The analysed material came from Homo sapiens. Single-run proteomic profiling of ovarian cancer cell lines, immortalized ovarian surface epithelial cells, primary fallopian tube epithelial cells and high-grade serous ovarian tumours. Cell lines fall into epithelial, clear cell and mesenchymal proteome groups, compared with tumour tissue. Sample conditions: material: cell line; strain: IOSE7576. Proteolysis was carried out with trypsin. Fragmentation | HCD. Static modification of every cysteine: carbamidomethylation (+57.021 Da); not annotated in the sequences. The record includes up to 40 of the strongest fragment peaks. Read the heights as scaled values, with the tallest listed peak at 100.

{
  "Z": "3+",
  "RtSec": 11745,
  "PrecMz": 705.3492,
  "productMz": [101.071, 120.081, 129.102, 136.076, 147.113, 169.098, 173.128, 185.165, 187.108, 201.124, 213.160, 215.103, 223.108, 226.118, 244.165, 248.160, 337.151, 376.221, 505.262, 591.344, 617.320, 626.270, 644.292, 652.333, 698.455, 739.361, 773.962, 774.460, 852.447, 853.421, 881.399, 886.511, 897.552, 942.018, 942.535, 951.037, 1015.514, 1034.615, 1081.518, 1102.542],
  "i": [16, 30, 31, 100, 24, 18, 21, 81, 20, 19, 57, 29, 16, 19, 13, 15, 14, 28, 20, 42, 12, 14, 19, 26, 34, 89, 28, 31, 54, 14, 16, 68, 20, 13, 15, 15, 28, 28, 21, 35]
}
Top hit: VDVGGSEPASLSYLSFEGATK [99%]
Elemental formula: C93H144N22O34 | Calculated mass: 2113.0215 Da | Explained intensity: 54% | Backbone bonds with an ion: 11 of 20 | Neutral mass: 2113.026 Da
Fragment matches: 120.081 immonium F, 129.102 y1-H2O, 136.076 immonium Y, 147.113 y1, 169.098 int(PA), 173.128 int(SL-CO), 187.108 a2, 201.124 int(SL), 215.103 b2, 248.160 y2, 376.221 y4, 505.262 y5, 644.292 b7, 652.333 y6, 739.361 y7, 852.447 y8, 881.399 b10-H2O, 1015.514 y9, 1081.518 b12-H2O, 1102.542 y10